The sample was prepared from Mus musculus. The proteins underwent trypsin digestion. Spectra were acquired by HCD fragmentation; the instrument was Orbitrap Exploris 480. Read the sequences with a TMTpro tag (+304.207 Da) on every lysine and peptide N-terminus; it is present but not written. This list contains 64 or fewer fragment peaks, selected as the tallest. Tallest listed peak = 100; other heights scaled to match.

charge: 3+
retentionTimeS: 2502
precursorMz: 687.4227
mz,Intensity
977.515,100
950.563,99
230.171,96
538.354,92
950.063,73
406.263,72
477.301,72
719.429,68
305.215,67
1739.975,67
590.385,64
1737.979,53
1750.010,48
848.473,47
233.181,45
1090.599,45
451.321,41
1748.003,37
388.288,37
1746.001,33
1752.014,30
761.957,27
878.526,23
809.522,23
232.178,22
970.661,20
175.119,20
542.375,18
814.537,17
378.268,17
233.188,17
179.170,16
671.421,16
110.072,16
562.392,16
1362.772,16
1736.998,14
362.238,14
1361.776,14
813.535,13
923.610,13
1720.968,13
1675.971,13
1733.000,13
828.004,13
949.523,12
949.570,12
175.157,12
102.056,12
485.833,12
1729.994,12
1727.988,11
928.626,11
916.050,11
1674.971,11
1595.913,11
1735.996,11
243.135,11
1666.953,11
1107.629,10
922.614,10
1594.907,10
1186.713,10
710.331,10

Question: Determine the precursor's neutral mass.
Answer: The calculation (m/z − 1.00728) × 3 returns 2059.246 Da.

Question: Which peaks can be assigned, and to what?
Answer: 451.32 is y1 +K; 538.35 is y2 +S; 970.66 is y3 +K; 485.83 is y3²⁺; 542.38 is y4²⁺ +I; 671.42 is y6²⁺ +EE; 828.00 is y9²⁺ +ALE; 406.26 is b1 +T; 477.30 is b2 +A; 590.39 is b3 +L; 719.43 is b4 +E; 848.47 is b5 +E; 977.52 is b6 +E; 1090.60 is b7 +I; 761.96 is b8²⁺ +K; 378.27 is a1; 562.39 is a3; 949.52 is a6; 102.06 is imm(E); 305.22 is intact tag

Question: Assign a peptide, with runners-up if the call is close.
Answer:
* TALEEEIKSK (confidence 99%)

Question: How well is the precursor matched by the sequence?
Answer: Against the calculated m/z of 687.4188, the error is +5.6 ppm.